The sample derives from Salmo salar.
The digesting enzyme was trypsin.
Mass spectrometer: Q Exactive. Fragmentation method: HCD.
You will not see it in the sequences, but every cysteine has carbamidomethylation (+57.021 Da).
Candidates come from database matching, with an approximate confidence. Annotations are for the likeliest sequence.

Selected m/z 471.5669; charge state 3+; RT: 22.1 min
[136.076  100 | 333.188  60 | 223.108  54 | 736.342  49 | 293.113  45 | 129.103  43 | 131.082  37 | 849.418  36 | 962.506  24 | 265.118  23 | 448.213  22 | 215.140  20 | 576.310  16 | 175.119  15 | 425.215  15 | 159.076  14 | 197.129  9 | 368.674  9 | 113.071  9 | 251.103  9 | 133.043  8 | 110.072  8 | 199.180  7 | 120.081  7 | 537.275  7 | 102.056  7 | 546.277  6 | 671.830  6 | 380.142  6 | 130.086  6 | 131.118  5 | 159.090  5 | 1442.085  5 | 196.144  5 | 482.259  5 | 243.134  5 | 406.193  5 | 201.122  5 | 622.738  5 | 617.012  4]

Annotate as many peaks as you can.
* 175.119 = y1 +R
* 333.188 = y3 +GT
* 448.213 = y4 +D
* 576.310 = y5 +K
* 736.342 = y6 +C
* 368.674 = y6++
* 849.418 = y7 +L
* 425.215 = y7++
* 962.506 = y8 +L
* 546.277 = y9++ +E
* 159.076 = b2 +AS
* 537.275 = y9-H2O++
* 131.082 = a2
* 215.140 = int EL-CO
* 223.108 = int SY-CO
* 243.134 = int EL
* 251.103 = int SY
* 265.118 = int YE-CO
* 293.113 = int YE
* 380.142 = int SYE
* 102.056 = immonium E
* 133.043 = immonium C(cam)
* 136.076 = immonium Y

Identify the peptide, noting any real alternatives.
ASYELLCKDGTR 99%

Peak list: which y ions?
y1, y3, y4, y5, y6, y7, y8 and y9.

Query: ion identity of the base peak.
The peak at m/z 136.076 is the ion immonium Y, which here means the immonium ion of tyrosine.